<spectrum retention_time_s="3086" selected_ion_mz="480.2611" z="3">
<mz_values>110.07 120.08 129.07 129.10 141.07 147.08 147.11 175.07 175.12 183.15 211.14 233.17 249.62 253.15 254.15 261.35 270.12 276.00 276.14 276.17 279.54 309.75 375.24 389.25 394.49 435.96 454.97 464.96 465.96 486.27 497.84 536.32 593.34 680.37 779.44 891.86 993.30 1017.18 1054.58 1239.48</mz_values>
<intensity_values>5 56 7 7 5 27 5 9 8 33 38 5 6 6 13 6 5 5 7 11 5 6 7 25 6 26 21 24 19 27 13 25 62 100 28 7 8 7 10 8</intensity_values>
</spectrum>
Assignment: SSPLFQVSGFLTR (prob. 0.99)
Mods: none | Elemental formula: C66H103N17O19 | Calculated mass: 1437.7616 Da | Error: -0.1 ppm | Matched intensity: 67% | Backbone bonds with an ion: 9 of 12 | Taxon: Homo sapiens | Measured neutral mass: 1437.761 Da | Order taken from the database: P3-L4, F5-Q6
Fragment assignments: y1 175.12, y2 276.17, y3 389.25, y4 536.32, y5 593.34, y6 680.37, y7 779.44, y9 1054.58, b2 175.07, a2 147.08, int. PL-CO 183.15, int. PL 211.14, int. FQ 276.14, int. PLFQ 486.27, imm. F 120.08

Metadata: The sample comes from Homo sapiens. The data were collected using HCD fragmentation.